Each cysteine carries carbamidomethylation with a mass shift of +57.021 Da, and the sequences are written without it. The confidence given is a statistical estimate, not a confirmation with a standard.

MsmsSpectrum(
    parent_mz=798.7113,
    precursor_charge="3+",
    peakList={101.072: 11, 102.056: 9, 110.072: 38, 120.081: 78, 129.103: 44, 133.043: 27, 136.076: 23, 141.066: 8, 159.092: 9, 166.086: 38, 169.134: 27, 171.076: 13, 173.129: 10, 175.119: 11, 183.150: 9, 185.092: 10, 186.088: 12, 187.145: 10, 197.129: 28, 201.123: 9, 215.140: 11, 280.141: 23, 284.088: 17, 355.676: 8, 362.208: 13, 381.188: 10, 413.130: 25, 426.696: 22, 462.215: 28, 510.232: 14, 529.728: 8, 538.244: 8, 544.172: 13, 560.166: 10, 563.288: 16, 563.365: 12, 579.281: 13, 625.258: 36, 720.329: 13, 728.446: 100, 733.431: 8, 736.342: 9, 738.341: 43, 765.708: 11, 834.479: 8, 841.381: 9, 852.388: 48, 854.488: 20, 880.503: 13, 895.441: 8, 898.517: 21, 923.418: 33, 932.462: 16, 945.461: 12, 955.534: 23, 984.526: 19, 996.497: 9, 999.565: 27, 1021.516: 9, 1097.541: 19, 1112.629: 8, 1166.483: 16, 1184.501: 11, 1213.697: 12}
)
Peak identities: immonium E (102.06), immonium H (110.07), immonium F (120.08), immonium C(cam) (133.04), y1 (166.09), int PV-CO (169.13), int NA (186.09), int TL-CO (187.15), int PV (197.13), int TL (215.14), b3 (280.14), y3 (362.21), b4 (381.19), b8++ (426.70), b9++ (462.22), b5 (510.23), int PRLPV (563.37), b6 (625.26), b7-H2O (720.33), y6 (728.45), b7 (738.34), b8 (852.39), y7 (895.44), y8-H3PO4 (898.52), b9 (923.42), y8 (996.50), y9-H3PO4 (999.57), y9 (1097.54), b11-H2O (1166.48), b11 (1184.50), y11-H3PO4 (1213.70)
Sequence: AAHTEDINACTLTTS[Phospho]PRLPVF
Confidence: 98%
Molecular formula: C100H161N28O36PS
Monoisotopic mass: 2393.1087 Da
Precursor neutral mass: 2393.112 Da

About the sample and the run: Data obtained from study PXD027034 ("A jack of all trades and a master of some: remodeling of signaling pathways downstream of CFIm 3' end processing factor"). Organism: Homo sapiens. The sample: material: cultured cells (cell line). Spectra were acquired on Q Exactive HF.